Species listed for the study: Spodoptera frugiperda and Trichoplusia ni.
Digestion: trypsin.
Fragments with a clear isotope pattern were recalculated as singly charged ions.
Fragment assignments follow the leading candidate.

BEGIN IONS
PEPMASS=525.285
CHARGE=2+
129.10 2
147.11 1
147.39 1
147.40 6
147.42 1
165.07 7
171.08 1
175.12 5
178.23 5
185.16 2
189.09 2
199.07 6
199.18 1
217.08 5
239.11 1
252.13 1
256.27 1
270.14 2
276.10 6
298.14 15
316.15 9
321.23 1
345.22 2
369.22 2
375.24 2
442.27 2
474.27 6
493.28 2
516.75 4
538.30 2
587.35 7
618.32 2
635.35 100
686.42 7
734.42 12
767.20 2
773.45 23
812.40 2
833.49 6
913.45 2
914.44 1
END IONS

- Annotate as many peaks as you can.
  y1 = 175.12; y3 = 375.24; y4 = 538.30; y5 = 635.35; y6 = 734.42; y7 = 833.49; b2 = 217.08; b3 = 316.15; y5-17 = 618.32; b2-18 = 199.07; b3-18 = 298.14; a2 = 189.09

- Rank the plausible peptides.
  {"ESVVPYTVR": "very strong"}

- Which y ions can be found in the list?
  y1, y3, y4, y5, y6 and y7.

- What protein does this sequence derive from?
  SFRICE_019123 (LOC118273956, A0A2H1WQ65, Spodoptera frugiperda), residues 230 to 238; the same sequence is also encoded elsewhere (other genes: 1).

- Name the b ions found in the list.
  b2 and b3.

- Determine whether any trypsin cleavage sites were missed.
  None.